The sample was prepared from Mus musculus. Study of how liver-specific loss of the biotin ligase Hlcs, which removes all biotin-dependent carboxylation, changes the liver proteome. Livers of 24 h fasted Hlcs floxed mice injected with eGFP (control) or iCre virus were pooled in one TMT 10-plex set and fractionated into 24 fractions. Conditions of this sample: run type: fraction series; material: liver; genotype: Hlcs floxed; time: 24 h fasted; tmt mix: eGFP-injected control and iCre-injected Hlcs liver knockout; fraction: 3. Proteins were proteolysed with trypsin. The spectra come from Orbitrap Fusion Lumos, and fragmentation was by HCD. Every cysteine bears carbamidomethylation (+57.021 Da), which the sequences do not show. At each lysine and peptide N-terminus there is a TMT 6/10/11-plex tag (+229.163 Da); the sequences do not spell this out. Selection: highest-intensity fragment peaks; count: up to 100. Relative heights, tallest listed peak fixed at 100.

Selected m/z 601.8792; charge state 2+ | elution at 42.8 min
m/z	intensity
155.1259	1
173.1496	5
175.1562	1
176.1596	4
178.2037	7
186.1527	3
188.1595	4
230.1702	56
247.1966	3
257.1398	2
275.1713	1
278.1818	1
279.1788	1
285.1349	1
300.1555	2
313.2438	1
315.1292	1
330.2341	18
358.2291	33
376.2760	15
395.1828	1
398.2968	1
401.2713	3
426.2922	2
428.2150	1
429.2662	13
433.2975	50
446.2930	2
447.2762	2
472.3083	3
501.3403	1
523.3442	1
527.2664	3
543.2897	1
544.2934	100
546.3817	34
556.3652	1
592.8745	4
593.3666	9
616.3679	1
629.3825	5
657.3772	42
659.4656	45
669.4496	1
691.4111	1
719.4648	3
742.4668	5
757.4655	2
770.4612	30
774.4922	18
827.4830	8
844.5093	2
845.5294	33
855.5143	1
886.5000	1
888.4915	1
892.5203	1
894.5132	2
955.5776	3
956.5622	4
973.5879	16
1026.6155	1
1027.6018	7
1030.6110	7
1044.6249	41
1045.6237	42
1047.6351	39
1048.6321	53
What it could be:
1. QADIIGK: highly likely
Chemical formula: C48[13C]8H97N11[15N]2O15
Error: +0.2 ppm
Share of listed intensity explained: 65%
Cleavages seen: 6 of 6
Measured neutral mass: 1201.744 Da
Ion assignments:
b3: 544.2934
tag ion: 230.1702
y2: 433.2975
y4: 659.4656
b4: 657.3772
y3: 546.3817
y6: 845.5294
b1: 358.2291
b5: 770.4612
y5: 774.4922
y4^2: 330.2341
y1: 376.2760
b2: 429.2662
precursor-NH3^2: 593.3666
b6: 827.4830
a5: 742.4668
a4: 629.3825
precursor-H2O^2: 592.8745
a2: 401.2713
b3-NH3: 527.2664
int(ADI): 300.1555
y5-NH3: 757.4655